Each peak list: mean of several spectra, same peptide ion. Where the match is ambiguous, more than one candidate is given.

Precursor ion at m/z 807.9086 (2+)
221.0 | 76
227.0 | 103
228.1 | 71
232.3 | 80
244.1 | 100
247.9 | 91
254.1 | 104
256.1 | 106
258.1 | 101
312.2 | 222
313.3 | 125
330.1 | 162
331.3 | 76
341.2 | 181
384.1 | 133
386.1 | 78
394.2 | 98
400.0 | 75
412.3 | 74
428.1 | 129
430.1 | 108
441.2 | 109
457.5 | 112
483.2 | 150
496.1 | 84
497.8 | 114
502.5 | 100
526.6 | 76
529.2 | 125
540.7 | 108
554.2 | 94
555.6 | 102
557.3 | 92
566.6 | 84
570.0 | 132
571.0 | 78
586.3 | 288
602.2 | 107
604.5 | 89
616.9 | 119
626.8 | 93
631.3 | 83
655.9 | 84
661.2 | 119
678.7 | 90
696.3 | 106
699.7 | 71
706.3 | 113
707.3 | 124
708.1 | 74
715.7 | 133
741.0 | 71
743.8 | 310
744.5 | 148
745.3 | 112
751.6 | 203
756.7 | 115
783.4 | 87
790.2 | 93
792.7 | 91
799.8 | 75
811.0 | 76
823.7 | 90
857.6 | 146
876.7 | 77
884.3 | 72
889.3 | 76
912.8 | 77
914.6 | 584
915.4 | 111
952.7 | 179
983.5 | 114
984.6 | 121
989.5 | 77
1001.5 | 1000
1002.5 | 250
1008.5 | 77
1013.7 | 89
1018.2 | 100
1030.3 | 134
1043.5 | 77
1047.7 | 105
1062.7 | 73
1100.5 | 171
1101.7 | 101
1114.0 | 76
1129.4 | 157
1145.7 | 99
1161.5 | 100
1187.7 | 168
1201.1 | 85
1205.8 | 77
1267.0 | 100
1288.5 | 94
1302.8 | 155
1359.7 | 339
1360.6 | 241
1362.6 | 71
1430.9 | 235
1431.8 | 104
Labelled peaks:
mz,ion
1001.5,y11
914.6,y10
1359.7,y15
1002.5,y11 13C
1360.6,y15 13C
1430.9,y16
1100.5,y12
1187.7,y13
1302.8,y14
857.6,y9
428.1,b5
915.4,y10 13C
1431.8,y16 13C
Match: AIAGDSVSGL[Label:13C(6)]GTGGMSTK (0.99)
Modified residues: a heavy SILAC label on L10; Calculated monoisotopic mass: 1613.8026 Da; Share of listed intensity explained: 28%; Protein's organism: Escherichia coli; Stretches of unproven order: A1-I2, L10-K18

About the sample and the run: The origin of the sample is Escherichia coli. Fragmentation mode: HCD. Fragment m/z values are accurate only to about 0.5.